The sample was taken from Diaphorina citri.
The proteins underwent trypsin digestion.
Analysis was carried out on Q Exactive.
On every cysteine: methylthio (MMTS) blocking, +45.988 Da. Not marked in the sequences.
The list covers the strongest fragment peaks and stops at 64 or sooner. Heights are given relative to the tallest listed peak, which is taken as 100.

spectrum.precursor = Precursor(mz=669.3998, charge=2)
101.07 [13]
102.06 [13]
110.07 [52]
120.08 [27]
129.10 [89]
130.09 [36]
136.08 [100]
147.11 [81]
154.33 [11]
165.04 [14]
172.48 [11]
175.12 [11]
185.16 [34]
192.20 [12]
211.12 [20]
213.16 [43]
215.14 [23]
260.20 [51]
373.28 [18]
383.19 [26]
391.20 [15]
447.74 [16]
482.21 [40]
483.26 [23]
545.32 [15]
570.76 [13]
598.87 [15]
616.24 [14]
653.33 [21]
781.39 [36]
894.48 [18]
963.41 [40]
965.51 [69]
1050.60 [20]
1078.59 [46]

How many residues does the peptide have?
Peptide length = 13 residues.

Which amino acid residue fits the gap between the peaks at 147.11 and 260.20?
It works out to 113.09, which fits leucine or isoleucine (L/I) (residue mass 113.08).

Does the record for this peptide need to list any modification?
Negative.

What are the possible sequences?
ARPVNDGALAILK, probability 99%

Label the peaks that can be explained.
147.11 [y1], 260.20 [y2], 373.28 [y3], 653.33 [b6], 781.39 [b8], 391.20 [b8++], 894.48 [b9], 447.74 [b9++], 965.51 [b10], 483.26 [b10++], 1078.59 [b11], 129.10 [y1-H2O], 130.09 [y1-NH3], 211.12 [b2-NH3], 1050.60 [a11]

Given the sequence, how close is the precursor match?
By calculation the m/z is 669.3986, which means an error of +1.8 ppm.

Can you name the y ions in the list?
y1, y2 and y3.